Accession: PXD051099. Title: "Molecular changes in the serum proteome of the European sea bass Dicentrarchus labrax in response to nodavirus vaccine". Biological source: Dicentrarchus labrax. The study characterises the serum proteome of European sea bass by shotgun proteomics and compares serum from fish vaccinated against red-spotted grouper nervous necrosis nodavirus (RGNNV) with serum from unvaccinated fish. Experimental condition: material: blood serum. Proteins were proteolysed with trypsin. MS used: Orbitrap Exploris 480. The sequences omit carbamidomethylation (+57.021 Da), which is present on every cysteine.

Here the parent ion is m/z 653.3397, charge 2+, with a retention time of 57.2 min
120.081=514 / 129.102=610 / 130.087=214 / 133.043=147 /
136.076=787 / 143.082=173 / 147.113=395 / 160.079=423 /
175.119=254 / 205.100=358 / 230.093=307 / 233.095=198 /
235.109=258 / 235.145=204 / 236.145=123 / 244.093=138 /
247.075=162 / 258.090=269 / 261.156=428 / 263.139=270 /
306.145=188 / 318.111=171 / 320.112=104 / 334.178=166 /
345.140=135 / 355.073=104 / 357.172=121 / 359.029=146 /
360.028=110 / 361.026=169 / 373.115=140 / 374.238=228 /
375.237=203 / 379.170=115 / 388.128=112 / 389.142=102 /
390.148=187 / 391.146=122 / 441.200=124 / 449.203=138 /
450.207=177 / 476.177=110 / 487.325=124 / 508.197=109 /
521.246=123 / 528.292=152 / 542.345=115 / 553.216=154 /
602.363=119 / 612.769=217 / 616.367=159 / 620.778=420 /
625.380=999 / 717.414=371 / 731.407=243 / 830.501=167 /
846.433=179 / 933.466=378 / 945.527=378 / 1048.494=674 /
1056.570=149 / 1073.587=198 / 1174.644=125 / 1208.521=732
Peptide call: MTQDLTEIINK (confidence 99%)
PTMs: none | Elemental formula: C55H96N14O20S | Monoisotopic mass: 1304.6646 Da | Bond coverage: 10 of 10 | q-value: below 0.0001 | From protein: Type-4 ice-structuring protein LS-12 (LOC127357679, A0A8P4G8J9) | Measured neutral mass: 1304.665 Da | Order taken from the database: none
Labelled peaks:
- 129.102: y1-H2O
- 261.156: y2
- 147.113: y1
- 945.527: y8
- 717.414: y6
- 205.100: a2
- 374.238: y3
- 130.087: y1-NH3
- 1073.587: y9
- 233.095: b2
- 830.501: y7
- 616.367: y5
- 528.292: y9-H2O^2
- 1056.570: y9-NH3
- 345.140: internal-TQD
- 1174.644: y10
- 487.325: y4
- 476.177: b4